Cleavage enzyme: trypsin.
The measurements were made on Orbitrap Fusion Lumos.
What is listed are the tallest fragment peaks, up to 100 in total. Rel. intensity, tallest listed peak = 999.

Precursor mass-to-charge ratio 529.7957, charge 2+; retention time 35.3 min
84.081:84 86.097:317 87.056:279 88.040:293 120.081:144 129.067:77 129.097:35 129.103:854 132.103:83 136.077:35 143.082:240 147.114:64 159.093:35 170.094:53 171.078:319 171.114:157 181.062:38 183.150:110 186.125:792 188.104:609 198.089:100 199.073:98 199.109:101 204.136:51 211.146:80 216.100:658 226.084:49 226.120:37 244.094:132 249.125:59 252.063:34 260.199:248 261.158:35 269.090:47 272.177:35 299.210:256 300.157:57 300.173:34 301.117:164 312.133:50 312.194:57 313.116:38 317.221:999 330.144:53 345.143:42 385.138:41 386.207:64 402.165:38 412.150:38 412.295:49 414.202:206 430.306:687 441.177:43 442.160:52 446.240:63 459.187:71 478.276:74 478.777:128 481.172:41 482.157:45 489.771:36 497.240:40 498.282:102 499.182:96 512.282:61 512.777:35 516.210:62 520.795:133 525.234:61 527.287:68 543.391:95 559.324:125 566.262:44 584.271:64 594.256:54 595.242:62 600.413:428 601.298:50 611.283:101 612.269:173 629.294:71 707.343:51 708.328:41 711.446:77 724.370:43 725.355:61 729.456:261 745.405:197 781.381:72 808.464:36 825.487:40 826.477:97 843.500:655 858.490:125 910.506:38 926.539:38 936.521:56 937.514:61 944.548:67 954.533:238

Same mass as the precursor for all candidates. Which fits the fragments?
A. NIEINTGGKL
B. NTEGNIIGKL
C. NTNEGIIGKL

Option C, NTNEGIIGKL. For the b and y ions, the match counts are 4 for A, 12 for B and 14 for C.

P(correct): 0.99
Fragment annotation:
317.221 y3
186.125 GK internal
430.306 y4
216.100 b2
843.500 y8
188.104 a2
600.413 y6
86.097 imm. L/I
87.056 a1
729.456 y7
299.210 y3-H2O
260.199 y2
414.202 NEGI internal
612.269 b6-NH3
301.117 NEG internal
171.114 GI internal
520.795 parent-H2O 2+
244.094 NE internal
611.283 b6-H2O
198.089 b2-H2O
199.073 b2-NH3
826.477 y8-NH3
499.182 b5-NH3
543.391 y5
84.081 imm. K-NH3
132.103 y1
711.446 y7-H2O
459.187 b4
629.294 b6
944.548 y9
516.210 b5
725.355 b7-NH3
300.157 EGI internal
330.144 b3
442.160 b4-NH3
601.298 a6
312.133 b3-H2O
226.084 NE-H2O internal
412.295 y4-H2O
441.177 b4-H2O
724.370 b7-H2O
345.143 TNE internal
825.487 y8-H2O
402.165 TNEG internal
313.116 b3-NH3
926.539 y9-H2O